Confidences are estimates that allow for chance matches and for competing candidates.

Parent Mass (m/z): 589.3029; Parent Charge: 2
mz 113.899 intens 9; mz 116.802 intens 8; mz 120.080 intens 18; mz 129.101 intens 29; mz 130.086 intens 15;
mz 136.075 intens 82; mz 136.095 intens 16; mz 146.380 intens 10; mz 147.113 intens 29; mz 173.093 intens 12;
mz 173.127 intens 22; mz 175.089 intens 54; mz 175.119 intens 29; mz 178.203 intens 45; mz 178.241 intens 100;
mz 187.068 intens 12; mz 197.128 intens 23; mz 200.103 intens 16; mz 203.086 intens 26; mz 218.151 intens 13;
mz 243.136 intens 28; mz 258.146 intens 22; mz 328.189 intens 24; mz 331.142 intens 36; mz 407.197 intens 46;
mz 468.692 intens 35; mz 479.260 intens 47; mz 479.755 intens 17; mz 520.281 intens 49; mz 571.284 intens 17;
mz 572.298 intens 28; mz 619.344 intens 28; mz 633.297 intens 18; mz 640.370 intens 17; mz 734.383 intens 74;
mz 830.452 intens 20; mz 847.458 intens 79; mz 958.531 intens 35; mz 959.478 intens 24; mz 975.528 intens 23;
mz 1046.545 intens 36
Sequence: MAQIDVLMEK
ID confidence: confident
Modifications: none
Chemical formula: C50H88N12O16S2
Backbone bonds with an ion: 8 of 9
Protein: Uncharacterized protein (I4F81_011579, A0ACC3CH62)
Position in protein: 444-453
Neutral mass: 1176.591 Da
Specificity: one end was not made by the enzyme
Order not fixed by the main ion series: M8-E9
Interpreted peaks: 147.113 (y1); 407.197 (y3); 520.281 (y4); 619.344 (y5); 734.383 (y6); 847.458 (y7); 975.528 (y8); 1046.545 (y9); 203.086 (b2); 331.142 (b3); 129.101 (y1-18); 130.086 (y1-17); 258.146 (y2-18); 479.260 (y8-18^2); 479.755 (y8-17^2); 175.089 (a2); 200.103 (internal-AQ); 328.189 (internal-IDV)

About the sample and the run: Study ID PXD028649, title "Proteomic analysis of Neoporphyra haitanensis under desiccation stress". The sample analysed here came from Pyropia haitanensis. The enzyme used for digestion was trypsin. Fragmentation: HCD; instrument: Orbitrap Fusion Lumos.